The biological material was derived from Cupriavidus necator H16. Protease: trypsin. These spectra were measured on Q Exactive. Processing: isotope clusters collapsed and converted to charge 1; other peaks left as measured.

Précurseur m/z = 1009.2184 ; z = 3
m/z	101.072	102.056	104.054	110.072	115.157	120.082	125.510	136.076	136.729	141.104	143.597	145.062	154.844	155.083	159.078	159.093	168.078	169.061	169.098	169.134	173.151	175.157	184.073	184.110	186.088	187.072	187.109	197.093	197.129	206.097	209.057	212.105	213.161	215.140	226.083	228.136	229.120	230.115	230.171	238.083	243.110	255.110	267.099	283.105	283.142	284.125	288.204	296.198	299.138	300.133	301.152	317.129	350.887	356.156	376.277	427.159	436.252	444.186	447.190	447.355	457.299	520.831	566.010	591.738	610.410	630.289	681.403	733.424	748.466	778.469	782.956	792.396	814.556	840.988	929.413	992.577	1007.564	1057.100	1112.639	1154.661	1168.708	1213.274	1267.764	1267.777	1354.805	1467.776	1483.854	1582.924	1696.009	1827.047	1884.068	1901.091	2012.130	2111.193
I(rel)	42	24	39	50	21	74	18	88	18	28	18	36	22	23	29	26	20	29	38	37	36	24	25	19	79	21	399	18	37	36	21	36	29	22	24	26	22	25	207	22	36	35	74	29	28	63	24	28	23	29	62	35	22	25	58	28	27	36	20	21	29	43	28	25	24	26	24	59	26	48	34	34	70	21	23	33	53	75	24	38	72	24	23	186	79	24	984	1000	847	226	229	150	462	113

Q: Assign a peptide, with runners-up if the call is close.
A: [TMT6plex]-AGVK[TMT6plex]PEQVSEVIMGQVLTAGSGQNPA [firm]

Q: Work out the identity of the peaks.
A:
101.072 Q immonium
102.056 E immonium
104.054 M immonium
145.062 int. GS
169.098 y2-18
184.110 int. NP-28
186.088 int. GQ
187.109 y2
197.129 int. LT-18
212.105 int. NP
213.161 int. VI
215.140 int. LT
228.136 int. QV
229.120 int. EV
230.115 int. TAG
230.171 whole tag
243.110 int. QN
283.142 y3-18
284.125 y3-17
300.133 int. GQN
301.152 y3
317.129 int. MGQ
457.299 b3
520.831 b6^2
630.289 y7
733.424 b10-18^2
782.956 b11-18^2
814.556 b4
1112.639 b17^2
1154.661 b18-17^2
1168.708 b7
1267.777 b8
1354.805 b9
1483.854 b10
1582.924 b11
1696.009 b12
1827.047 b13
1884.068 b14
2012.130 b15
2111.193 b16

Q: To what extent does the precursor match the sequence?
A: Calc. m/z 1009.2179, error +0.5 ppm.

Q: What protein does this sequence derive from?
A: Acetyl-CoA acetyltransferase (phaA, P14611), residues 41 to 66.